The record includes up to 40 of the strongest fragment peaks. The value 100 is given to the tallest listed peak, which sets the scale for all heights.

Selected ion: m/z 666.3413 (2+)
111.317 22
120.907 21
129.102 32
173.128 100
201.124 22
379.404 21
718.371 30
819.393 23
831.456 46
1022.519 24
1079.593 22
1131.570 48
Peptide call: SINDALNAVDATK
How sure: 0.90
Modifications: none; Mass error: -3.6 ppm; From protein: DUF1858 domain-containing protein (CPZ25_001010, A0A4P9C5V4); Protein positions: 59-71; Organism: Eubacterium maltosivorans; Neutral mass: 1330.668 Da
Peak labels: a(2) 173.128; y(11) 1131.570; y(8) 831.456; y(1)-H2O 129.102; y(7) 718.371; b(2) 201.124

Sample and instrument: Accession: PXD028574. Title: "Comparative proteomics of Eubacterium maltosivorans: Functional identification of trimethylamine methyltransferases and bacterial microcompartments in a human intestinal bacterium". The sample comes from Eubacterium maltosivorans. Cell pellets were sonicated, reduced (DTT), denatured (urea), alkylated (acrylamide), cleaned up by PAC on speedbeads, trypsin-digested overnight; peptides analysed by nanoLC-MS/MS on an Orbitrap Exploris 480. Sample conditions: material: cells; medium: basal medium with 2.5 g/L peptone and 2.5 g/L yeast extract; treatment: carnitine; dose: 20 mM; time: late exponential phase. Proteolysis was carried out with trypsin. Spectra were recorded on Orbitrap Exploris 480 using HCD fragmentation.